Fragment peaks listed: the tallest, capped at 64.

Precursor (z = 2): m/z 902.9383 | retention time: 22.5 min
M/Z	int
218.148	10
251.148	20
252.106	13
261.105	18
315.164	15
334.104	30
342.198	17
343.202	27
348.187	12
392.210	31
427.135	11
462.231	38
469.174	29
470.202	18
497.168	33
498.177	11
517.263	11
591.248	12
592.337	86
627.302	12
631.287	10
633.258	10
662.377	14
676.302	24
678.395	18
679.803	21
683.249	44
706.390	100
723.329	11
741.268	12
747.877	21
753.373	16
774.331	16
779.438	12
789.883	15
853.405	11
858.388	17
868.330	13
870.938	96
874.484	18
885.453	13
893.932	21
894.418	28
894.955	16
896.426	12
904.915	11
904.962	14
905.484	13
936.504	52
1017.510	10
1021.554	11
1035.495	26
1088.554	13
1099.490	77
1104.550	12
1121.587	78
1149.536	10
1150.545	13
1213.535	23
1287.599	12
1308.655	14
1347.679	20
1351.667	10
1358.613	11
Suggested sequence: VELLHNPAFC(cam)SM(ox)ATAK
Match probability: 0.90
Modified residues: carbamidomethylation on C10 and oxidation on M12
Calculated monoisotopic mass: 1803.8648 Da
Mass error: -1.5 ppm
Matched intensity: 39%
Bond coverage: 7 of 15
Order taken from the database: E2-L3, L4-H5, P7-A8, C10-T14, A15-K16
Assignments: y_2 at 218.148, b_3 at 342.198, b_5 at 592.337, a_6 at 678.395, b_6 at 706.390, y_13-H2O 2+ at 723.329, y_15 2+ at 853.405, p-CH4SO 2+ at 870.938, b_8 at 874.484, p-H2O 2+ at 893.932, p-NH3 2+ at 894.418, b_9 at 1021.554, y_10-CH4SO at 1035.495, y_10 at 1099.490, y_11-CH4SO at 1149.536, y_11-CH4SO M+1 at 1150.545, y_11 at 1213.535

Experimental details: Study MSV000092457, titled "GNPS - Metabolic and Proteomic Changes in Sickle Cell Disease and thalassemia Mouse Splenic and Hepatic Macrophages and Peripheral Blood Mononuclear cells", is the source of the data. Sample origin: Mus musculus. Sample details: material: spleen macrophages; health: beta-thalassemia; genotype: Hbbth3/+ (heterozygous beta1/beta2 globin deletion). Enzyme used for proteolysis: trypsin. Acquired on timsTOF Pro 2.